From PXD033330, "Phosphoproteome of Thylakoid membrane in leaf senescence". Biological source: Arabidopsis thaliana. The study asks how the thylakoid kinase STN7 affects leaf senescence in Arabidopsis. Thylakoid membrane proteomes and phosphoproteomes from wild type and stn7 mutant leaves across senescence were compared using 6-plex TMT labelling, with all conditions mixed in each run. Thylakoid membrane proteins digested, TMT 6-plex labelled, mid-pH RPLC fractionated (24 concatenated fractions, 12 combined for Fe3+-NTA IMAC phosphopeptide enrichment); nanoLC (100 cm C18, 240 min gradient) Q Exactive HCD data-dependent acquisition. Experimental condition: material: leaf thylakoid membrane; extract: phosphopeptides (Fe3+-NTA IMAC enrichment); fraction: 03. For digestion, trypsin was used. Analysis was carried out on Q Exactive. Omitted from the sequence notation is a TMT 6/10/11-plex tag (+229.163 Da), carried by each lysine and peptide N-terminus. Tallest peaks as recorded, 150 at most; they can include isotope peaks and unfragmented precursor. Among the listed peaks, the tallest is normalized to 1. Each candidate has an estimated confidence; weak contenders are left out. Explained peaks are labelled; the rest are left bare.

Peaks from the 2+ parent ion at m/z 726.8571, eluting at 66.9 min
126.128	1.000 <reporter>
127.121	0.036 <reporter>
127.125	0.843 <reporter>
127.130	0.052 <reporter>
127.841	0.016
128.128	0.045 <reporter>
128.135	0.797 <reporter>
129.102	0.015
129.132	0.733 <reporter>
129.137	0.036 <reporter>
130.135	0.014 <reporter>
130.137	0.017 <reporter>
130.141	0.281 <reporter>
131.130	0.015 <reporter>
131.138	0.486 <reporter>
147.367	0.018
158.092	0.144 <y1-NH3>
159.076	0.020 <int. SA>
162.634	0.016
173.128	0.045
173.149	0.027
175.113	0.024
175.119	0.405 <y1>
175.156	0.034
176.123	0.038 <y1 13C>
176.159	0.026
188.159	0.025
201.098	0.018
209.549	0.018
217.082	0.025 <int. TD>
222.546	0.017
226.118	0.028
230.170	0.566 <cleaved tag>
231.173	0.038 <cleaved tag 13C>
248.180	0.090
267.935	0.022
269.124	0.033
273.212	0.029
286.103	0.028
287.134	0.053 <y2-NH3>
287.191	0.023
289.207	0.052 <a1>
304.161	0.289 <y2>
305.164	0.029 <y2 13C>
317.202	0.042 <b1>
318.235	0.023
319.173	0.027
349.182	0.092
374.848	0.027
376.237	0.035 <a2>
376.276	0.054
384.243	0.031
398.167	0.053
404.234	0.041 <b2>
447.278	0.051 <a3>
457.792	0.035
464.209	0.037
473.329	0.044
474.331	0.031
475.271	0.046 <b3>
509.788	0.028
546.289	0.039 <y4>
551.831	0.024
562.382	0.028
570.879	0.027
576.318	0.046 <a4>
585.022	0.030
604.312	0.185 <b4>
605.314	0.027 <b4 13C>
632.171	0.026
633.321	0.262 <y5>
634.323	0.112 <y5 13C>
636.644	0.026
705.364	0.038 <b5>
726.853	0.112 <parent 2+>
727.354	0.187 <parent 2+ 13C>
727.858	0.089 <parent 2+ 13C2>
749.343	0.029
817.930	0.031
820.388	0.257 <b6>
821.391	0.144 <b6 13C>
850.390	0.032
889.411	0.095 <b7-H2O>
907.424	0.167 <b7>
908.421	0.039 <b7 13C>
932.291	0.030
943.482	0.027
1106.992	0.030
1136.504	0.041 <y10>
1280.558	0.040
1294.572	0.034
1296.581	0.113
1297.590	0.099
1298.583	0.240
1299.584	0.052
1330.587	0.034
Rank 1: SSAETDSIEER
Assignment confidence: secure
PTMs: only the fixed ones | Monoisotopic mass: 1451.6943 Da | Precursor mass error: +3.7 ppm | Share of listed intensity explained: 80% | Residues the ladder does not order: I8-E9